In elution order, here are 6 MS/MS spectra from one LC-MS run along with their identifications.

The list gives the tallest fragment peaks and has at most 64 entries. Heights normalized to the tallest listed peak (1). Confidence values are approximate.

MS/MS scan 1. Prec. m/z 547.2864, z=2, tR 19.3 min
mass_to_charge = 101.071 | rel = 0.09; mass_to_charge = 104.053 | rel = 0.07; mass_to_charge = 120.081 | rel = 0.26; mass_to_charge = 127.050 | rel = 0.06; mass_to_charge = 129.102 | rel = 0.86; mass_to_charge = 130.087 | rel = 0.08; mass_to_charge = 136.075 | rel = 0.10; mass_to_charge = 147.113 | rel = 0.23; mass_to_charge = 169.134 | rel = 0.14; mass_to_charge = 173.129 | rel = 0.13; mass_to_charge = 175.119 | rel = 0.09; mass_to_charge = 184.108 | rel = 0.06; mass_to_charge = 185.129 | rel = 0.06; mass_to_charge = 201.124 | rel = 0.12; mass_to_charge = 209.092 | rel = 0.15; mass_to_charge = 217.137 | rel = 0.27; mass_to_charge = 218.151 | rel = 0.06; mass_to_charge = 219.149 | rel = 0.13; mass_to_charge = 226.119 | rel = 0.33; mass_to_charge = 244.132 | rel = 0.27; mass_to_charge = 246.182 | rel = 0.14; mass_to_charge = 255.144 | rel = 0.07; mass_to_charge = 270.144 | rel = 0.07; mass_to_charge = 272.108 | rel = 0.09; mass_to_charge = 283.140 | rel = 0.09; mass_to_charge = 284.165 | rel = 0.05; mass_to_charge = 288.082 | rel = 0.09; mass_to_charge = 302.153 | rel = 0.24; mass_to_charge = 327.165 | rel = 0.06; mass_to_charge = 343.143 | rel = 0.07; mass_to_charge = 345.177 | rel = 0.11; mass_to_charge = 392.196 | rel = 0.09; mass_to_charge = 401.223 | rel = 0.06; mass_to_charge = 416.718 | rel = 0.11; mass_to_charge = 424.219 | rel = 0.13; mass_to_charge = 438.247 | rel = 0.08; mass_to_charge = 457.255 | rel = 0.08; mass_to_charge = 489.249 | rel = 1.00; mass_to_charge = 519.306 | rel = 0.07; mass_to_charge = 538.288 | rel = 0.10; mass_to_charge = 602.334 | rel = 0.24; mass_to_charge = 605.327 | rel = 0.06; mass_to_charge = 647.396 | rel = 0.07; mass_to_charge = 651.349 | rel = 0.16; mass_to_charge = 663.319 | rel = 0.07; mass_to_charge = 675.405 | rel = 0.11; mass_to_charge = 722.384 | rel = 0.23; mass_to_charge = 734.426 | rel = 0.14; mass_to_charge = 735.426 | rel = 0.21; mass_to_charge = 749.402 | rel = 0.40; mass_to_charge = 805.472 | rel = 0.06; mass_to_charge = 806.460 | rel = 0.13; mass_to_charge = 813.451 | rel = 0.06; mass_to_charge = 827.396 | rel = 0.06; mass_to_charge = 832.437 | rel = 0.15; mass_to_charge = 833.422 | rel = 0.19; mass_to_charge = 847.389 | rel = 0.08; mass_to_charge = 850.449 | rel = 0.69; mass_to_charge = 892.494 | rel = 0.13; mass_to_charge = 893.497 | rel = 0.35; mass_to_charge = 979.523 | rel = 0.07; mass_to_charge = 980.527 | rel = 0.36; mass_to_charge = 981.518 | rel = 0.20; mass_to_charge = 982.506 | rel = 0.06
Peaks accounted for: 147.113 [y1] | 218.151 [y2] | 392.196 [y3] | 489.249 [y4] | 602.334 [y5] | 749.402 [y6] | 850.449 [y7] | 244.132 [b2] | 345.177 [b3] | 605.327 [b5] | 129.102 [y1-H2O] | 130.087 [y1-NH3] | 201.124 [y2-NH3] | 832.437 [y7-H2O] | 833.422 [y7-NH3] | 416.718 [y7-H2O++] | 226.119 [b2-H2O] | 327.165 [b3-H2O] | 538.288 [precursor-H2O++] | 272.108 [PC[+71.0371] internal] | 343.143 [PC[+71.0371]A internal] | 120.081 [imm(F)]
Candidate: DKTFLPC[+71.0371]AK, probability 0.90
Taxon: Cellulophaga lytica | Observed mass: 1092.558 Da

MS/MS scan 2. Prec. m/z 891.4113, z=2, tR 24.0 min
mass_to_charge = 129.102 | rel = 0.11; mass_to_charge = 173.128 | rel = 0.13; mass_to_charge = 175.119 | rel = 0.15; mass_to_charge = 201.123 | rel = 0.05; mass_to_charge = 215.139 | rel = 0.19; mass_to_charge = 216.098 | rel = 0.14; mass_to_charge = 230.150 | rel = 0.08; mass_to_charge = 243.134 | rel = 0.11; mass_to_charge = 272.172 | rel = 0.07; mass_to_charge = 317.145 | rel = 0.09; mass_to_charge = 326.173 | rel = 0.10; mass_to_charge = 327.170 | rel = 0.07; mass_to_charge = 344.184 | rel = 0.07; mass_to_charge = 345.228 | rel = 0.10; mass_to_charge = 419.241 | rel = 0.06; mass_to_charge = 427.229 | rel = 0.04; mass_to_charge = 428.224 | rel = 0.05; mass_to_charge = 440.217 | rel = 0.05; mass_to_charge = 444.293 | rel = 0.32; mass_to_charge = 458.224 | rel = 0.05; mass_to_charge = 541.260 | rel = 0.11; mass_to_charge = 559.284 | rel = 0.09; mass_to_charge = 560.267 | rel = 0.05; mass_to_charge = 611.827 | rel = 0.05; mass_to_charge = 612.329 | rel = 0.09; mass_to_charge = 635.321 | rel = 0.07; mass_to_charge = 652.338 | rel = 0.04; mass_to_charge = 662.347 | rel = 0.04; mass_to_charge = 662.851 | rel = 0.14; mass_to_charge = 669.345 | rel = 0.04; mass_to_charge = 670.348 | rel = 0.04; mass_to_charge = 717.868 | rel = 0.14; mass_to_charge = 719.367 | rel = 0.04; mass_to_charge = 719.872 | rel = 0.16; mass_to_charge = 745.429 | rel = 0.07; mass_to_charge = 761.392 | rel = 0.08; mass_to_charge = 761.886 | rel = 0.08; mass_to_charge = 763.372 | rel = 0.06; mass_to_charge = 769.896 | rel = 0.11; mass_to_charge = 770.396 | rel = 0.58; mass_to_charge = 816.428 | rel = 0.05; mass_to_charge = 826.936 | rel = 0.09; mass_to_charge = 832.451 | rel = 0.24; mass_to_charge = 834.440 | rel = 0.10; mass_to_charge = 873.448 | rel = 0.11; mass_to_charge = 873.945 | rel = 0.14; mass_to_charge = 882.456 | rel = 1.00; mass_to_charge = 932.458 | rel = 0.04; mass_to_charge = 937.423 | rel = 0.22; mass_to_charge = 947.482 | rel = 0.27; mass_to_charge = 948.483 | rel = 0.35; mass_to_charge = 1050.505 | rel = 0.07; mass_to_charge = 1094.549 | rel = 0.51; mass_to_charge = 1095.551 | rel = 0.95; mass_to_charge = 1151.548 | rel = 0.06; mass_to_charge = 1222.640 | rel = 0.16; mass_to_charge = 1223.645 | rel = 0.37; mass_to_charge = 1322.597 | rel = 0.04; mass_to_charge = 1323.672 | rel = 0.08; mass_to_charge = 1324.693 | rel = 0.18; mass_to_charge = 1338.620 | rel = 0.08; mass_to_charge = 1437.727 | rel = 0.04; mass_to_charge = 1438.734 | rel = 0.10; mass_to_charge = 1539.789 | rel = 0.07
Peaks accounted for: 175.119 [y1] | 272.172 [y2] | 419.241 [y3] | 635.321 [y5] | 763.372 [y6] | 937.423 [y7] | 1050.505 [y8] | 1151.548 [y9] | 1322.597 [y11] | 201.123 [b2] | 173.128 [a2]
Candidate: TVDGSGNTIC[+71.0371]QTDFPR, probability 0.90
Taxon: Cellulophaga lytica | Observed mass: 1780.808 Da
Probable co-eluting peptide: EITNTKFDSSVDVAVR (2+), giving 243.134 [b2] | 344.184 [b3] | 345.228 [y3] | 444.293 [y4] | 458.224 [b4] | 832.451 [y8] | 834.440 [b7] | 947.482 [y9] | 1094.549 [y10] | 1222.640 [y11] | 1437.727 [y13]

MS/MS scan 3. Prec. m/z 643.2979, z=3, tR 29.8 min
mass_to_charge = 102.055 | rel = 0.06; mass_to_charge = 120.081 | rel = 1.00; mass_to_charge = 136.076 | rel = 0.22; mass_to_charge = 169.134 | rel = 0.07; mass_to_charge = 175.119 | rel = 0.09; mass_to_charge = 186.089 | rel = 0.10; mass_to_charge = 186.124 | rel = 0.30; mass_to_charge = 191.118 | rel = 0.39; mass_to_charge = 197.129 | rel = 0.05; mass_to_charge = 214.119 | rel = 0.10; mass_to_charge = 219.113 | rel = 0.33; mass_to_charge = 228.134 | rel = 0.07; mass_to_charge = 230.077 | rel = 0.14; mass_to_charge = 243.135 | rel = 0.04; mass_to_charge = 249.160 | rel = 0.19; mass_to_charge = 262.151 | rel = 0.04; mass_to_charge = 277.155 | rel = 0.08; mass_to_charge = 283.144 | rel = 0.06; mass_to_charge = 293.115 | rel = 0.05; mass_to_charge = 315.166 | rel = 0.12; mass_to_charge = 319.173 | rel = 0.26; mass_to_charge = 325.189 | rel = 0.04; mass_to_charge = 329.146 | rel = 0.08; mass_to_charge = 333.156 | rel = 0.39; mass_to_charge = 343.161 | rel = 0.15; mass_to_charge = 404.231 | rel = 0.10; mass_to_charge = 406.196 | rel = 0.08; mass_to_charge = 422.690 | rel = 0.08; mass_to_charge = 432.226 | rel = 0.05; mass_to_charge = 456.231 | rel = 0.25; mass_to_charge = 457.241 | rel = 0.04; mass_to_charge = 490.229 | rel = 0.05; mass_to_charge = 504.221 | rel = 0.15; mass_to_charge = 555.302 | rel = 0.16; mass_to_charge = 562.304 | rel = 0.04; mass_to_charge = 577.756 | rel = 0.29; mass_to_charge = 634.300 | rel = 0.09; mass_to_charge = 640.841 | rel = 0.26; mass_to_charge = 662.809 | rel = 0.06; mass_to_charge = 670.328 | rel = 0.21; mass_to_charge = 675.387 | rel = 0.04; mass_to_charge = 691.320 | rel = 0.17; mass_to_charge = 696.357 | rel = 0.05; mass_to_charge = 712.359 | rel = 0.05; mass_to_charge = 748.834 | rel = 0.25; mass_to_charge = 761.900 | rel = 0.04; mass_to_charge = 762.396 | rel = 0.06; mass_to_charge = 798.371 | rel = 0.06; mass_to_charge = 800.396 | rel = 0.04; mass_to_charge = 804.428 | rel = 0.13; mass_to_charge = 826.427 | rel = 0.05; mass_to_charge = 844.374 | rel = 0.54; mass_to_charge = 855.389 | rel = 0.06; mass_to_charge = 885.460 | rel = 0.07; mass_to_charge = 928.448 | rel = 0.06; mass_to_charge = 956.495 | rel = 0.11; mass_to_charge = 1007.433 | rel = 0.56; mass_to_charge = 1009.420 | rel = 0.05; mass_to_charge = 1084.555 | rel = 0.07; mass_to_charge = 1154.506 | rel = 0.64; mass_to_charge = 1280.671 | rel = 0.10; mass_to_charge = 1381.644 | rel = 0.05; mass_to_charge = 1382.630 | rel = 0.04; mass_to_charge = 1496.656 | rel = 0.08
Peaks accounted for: 175.119 [y1] | 262.151 [y2] | 319.173 [y3] | 456.231 [y4] | 555.302 [y5] | 670.328 [y6] | 844.374 [y7] | 422.690 [y7++] | 1007.433 [y8] | 504.221 [y8++] | 1154.506 [y9] | 577.756 [y9++] | 634.300 [y10++] | 662.809 [y11++] | 1381.644 [y12] | 691.320 [y12++] | 1496.656 [y13] | 748.834 [y13++] | 798.371 [y14++] | 855.389 [y15++] | 219.113 [b2] | 333.156 [b3] | 432.226 [b4] | 191.118 [a2] | 404.231 [a4] | 186.089 [AN internal] | 186.124 [NV-CO internal] | 214.119 [NV internal] | 228.134 [GGI internal] | 230.077 [DGG internal] | 329.146 [NVD internal] | 343.161 [DGGI internal] | 120.081 [imm(F)] | 136.076 [imm(Y)]
Candidate: FANVDGGIFYC[+71.0371]DVHGSR, probability 0.90
Taxon: Cellulophaga lytica | Observed mass: 1926.872 Da
Probable co-eluting peptide: RIYELEPVQANFTGYK (3+), giving 675.387 [b5] | 800.396 [y7] | 804.428 [b6] | 928.448 [y8]

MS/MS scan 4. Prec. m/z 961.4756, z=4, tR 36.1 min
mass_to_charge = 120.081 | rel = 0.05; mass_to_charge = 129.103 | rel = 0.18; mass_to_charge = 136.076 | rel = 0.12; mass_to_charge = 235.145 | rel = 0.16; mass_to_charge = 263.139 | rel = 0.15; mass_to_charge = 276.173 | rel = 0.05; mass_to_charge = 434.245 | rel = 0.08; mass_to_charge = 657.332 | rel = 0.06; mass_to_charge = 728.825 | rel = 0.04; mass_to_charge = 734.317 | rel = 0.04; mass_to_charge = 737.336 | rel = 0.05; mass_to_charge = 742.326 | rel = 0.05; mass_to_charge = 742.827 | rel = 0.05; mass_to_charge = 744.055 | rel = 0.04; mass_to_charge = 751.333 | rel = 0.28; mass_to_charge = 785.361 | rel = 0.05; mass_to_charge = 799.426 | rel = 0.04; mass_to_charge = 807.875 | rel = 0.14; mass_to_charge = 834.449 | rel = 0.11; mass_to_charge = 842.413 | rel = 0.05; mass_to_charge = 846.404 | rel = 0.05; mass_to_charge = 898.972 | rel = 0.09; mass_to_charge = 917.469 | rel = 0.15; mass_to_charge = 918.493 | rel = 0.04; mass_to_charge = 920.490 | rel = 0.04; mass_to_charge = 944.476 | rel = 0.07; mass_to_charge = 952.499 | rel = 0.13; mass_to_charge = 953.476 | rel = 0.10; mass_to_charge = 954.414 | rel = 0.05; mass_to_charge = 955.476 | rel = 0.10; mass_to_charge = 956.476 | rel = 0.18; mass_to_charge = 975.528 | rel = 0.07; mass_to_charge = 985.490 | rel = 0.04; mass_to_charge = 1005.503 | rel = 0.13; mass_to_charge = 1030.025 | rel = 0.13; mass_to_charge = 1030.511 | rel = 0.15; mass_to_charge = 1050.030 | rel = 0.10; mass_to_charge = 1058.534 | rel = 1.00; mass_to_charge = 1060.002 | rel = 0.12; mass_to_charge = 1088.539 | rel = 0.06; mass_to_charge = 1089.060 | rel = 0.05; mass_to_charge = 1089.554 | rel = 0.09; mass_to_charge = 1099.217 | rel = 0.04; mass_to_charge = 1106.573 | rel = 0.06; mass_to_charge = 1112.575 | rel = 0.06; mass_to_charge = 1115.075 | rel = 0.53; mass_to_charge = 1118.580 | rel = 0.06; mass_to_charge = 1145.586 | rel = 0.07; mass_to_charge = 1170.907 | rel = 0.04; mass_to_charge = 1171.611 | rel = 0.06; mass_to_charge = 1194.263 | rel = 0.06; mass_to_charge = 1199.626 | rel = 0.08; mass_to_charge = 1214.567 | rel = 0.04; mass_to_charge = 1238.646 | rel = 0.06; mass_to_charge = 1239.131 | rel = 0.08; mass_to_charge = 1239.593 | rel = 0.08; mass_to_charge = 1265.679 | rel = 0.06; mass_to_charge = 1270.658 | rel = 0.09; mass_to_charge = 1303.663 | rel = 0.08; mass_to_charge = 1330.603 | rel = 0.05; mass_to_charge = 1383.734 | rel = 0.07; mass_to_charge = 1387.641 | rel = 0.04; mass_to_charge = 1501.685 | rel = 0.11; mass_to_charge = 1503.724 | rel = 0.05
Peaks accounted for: 434.245 [y3] | 975.528 [y8] | 1112.575 [y9] | 1199.626 [y10] | 1270.658 [y11] | 1383.734 [y12] | 834.449 [y15++] | 898.972 [y16++] | 956.476 [y17++] | 1030.025 [y18++] | 1058.534 [y19++] | 1115.075 [y20++] | 1171.611 [y21++] | 1194.263 [y32+++] | 263.139 [b2] | 1330.603 [b11] | 1387.641 [b12] | 1501.685 [b13] | 751.333 [b13++] | 807.875 [b14++] | 129.103 [y1-H2O] | 1050.030 [y19-NH3++] | 1106.573 [y20-NH3++] | 953.476 [b8-H2O] | 742.326 [b13-H2O++] | 742.827 [b13-NH3++] | 235.145 [a2] | 276.173 [FK internal] | 120.081 [imm(F)] | 136.076 [imm(Y)]
Candidate: VYANTFKFDEDGNIIGFDEANVLASHNGKIEC[+71.0371]LK, probability 0.90
Taxon: Cellulophaga lytica | Observed mass: 3841.873 Da

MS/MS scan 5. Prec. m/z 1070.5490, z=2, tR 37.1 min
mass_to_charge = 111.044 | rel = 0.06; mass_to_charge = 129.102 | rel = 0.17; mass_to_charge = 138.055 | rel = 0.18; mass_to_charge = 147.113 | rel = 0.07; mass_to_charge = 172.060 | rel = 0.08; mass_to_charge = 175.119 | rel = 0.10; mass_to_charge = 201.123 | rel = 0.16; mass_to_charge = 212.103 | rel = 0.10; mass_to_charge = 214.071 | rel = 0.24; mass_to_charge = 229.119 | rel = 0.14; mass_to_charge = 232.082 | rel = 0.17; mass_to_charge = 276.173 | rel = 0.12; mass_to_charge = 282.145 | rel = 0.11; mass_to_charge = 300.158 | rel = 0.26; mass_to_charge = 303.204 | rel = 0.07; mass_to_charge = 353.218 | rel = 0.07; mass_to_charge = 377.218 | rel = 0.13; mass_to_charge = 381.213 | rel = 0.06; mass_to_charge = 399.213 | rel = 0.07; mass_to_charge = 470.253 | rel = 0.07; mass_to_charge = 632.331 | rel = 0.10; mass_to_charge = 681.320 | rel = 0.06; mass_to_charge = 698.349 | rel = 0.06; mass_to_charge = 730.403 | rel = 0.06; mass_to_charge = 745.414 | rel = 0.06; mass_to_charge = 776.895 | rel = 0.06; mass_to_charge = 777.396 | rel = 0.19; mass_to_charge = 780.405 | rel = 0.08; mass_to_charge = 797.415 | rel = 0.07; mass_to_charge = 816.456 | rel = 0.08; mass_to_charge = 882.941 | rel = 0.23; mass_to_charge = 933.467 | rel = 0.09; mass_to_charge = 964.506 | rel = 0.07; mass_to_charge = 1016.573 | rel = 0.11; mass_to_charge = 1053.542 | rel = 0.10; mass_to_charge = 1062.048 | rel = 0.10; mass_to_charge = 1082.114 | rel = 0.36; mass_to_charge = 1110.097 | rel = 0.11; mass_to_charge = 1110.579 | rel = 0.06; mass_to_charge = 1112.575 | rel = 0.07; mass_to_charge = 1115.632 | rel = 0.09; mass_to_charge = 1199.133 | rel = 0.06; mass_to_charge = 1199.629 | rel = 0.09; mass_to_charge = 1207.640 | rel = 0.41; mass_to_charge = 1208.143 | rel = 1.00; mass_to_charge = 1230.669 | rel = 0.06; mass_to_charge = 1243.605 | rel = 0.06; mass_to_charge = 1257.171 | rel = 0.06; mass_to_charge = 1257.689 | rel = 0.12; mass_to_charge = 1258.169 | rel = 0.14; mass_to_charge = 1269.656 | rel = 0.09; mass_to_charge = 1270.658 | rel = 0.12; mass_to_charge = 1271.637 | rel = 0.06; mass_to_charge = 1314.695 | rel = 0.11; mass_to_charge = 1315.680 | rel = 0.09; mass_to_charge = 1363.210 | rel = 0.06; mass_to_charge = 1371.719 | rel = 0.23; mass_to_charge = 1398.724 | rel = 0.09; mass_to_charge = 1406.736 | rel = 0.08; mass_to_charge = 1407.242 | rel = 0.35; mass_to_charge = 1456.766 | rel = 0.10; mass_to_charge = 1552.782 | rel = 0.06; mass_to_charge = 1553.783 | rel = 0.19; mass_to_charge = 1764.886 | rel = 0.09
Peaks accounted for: 147.113 [y1] | 303.204 [y3] | 730.403 [y7] | 964.506 [y9] | 1269.656 [y12] | 1552.782 [y14] | 776.895 [y14++] | 276.173 [b2] | 377.218 [b3] | 129.102 [y1-H2O] | 1062.048 [precursor-NH3++] | 1270.658 [y12 13C]
Candidate: FKTPNPWGTFYANEALGVK, probability 0.90
Intensity explained: 13% | Cleavages seen: 8 of 18 | Taxon: Cellulophaga lytica | Observed mass: 2139.083 Da
Probable co-eluting peptide: EVAVANNVPVIQSSDKDLTDVSIAIEEAKR (3+), giving 175.119 [y1] | 229.119 [b2] | 300.158 [b3] | 698.349 [b7] | 797.415 [b8] | 816.456 [y7] | 1016.573 [y9] | 1230.669 [y11]

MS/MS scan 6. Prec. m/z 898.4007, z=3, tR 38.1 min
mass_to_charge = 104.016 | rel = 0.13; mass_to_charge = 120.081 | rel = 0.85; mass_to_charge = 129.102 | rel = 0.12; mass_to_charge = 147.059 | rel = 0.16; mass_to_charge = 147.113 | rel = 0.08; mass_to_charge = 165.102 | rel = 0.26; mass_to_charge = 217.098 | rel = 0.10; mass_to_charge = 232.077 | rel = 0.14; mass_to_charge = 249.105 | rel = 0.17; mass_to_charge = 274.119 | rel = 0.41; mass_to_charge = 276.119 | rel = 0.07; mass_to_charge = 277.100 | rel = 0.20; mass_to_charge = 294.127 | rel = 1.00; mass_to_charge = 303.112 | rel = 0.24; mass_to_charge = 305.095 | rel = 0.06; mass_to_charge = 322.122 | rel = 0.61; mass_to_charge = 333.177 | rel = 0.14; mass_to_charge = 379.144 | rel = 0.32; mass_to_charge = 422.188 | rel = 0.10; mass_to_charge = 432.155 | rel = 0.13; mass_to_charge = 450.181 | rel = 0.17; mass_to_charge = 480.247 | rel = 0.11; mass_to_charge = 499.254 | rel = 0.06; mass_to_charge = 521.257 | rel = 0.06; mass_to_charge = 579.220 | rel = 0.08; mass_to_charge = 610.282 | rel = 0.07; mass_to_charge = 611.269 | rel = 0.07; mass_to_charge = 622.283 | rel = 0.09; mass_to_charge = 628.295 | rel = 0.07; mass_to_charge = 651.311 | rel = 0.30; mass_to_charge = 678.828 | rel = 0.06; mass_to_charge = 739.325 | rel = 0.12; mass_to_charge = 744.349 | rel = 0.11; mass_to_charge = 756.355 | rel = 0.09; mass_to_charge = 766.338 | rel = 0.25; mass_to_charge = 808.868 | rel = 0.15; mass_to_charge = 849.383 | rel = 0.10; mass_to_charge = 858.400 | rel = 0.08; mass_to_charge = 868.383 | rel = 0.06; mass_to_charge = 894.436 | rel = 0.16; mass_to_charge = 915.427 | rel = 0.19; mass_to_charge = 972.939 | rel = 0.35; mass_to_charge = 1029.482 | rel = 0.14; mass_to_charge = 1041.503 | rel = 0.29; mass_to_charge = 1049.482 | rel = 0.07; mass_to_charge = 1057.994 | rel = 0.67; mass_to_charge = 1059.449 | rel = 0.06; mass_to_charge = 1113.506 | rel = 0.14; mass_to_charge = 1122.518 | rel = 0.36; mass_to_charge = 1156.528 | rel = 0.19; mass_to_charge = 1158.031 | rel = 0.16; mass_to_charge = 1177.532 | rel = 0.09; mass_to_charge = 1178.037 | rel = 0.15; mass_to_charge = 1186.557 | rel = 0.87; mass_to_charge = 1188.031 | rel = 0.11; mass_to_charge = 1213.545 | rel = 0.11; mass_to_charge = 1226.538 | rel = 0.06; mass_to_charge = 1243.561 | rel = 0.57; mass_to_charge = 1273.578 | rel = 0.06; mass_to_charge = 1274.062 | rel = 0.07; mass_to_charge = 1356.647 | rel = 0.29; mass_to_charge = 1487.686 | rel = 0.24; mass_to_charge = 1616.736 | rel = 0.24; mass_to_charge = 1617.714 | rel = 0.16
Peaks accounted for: 147.113 [y1] | 333.177 [y3] | 480.247 [y4] | 651.311 [y6] | 766.338 [y7] | 894.436 [y8] | 1041.503 [y9] | 521.257 [y9++] | 1156.528 [y10] | 1243.561 [y11] | 622.283 [y11++] | 1356.647 [y12] | 678.828 [y12++] | 1487.686 [y13] | 744.349 [y13++] | 1616.736 [y14] | 808.868 [y14++] | 858.400 [y15++] | 915.427 [y16++] | 972.939 [y17++] | 1029.482 [y18++] | 1057.994 [y19++] | 1122.518 [y20++] | 1158.031 [y21++] | 1186.557 [y22++] | 1273.578 [y23++] | 849.383 [y23+++] | 322.122 [b2] | 379.144 [b3] | 450.181 [b4] | 579.220 [b5] | 1274.062 [b23++] | 129.102 [y1-H2O] | 1226.538 [y11-NH3] | 1049.482 [y19-NH3++] | 1113.506 [y20-H2O++] | 1177.532 [y22-H2O++] | 1178.037 [y22-NH3++] | 1059.449 [b10-H2O] | 294.127 [a2] | 422.188 [a4] | 232.077 [C[+71.0371]G internal] | 303.112 [C[+71.0371]GA internal] | 432.155 [C[+71.0371]GAE internal] | 120.081 [imm(F)]
Candidate: FC[+71.0371]GAEGLDNVEMLSDFKDGNFGEK, probability 0.90
Taxon: Cellulophaga lytica | Observed mass: 2692.180 Da

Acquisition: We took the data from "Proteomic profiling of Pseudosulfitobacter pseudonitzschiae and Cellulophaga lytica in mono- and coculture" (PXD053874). The study covers Cellulophaga lytica and Pseudosulfitobacter pseudonitzschiae. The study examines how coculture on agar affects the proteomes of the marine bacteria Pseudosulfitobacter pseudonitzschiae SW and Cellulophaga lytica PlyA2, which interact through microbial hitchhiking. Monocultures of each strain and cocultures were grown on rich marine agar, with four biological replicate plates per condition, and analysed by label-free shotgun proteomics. Enzyme: trypsin. These are HCD spectra acquired on Orbitrap Exploris 480.